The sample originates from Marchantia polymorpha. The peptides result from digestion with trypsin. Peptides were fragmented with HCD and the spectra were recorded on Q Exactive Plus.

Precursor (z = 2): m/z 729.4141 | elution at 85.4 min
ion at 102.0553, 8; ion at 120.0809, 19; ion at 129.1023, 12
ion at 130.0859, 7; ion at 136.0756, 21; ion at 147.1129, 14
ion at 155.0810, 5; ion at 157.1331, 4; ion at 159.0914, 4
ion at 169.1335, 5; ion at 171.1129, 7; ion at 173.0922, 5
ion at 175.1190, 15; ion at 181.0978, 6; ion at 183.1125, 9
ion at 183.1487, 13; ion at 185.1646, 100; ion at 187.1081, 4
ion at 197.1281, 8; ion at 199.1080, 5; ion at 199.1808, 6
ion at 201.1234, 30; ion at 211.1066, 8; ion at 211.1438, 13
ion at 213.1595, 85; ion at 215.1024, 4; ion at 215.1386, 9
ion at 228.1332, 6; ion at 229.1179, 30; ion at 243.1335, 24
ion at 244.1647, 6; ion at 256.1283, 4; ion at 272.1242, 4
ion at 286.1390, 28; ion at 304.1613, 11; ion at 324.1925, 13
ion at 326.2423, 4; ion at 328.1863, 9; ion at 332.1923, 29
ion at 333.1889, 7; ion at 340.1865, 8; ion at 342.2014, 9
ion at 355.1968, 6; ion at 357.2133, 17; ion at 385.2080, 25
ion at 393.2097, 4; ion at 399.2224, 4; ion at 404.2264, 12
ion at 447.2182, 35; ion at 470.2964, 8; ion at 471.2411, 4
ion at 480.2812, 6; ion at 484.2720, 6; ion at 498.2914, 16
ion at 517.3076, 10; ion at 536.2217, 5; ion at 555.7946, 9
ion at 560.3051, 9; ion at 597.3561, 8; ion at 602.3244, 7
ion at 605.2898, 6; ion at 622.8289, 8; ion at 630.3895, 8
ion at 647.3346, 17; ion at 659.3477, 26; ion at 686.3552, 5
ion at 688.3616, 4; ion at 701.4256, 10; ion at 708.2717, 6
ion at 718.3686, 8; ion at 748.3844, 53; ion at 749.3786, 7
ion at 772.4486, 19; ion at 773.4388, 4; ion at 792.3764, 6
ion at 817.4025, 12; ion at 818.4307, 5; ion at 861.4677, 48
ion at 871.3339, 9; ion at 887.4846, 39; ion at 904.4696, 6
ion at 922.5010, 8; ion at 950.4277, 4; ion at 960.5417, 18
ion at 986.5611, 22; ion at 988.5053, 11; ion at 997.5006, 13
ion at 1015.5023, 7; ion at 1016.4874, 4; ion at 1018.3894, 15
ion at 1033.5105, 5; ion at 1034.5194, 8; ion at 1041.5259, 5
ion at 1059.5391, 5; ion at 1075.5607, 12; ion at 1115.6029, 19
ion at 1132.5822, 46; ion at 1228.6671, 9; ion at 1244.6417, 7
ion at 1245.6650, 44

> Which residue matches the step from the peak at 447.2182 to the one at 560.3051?
Between the peaks lies a gap of 113.0869, matching leucine or isoleucine (L/I), for which the residue mass is 113.0841.

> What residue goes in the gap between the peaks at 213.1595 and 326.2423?
Peak-to-peak difference 113.0828; matches leucine or isoleucine (L/I), residue mass 113.0841.

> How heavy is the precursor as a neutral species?
The m/z less the proton mass (1.00728), all multiplied by 2, is 1456.814 Da.

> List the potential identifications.
LVLGDVITSLN(deam)GQK [0.99]

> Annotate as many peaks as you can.
129.1023 is y1-18, 130.0859 is y1-17, 147.1129 is y1, 171.1129 is internal-LG, 183.1125 is internal-SL-18, 185.1646 is a2, 187.1081 is internal-DV-28, 197.1281 is internal-IT-18, 201.1234 is internal-SL, 213.1595 is b2, 215.1024 is internal-DV, 215.1386 is internal-IT, 229.1179 is internal-LN(deam), 272.1242 is internal-GDV, 286.1390 is internal-LGD, 326.2423 is b3, 328.1863 is internal-DVI, 332.1923 is y3, 385.2080 is internal-VLGD, 447.2182 is y4, 470.2964 is a5, 480.2812 is b5-18, 498.2914 is b5, 560.3051 is y5, 597.3561 is b6, 647.3346 is y6, 748.3844 is y7, 861.4677 is y8, 960.5417 is y9, 1075.5607 is y10, 1132.5822 is y11, 1245.6650 is y12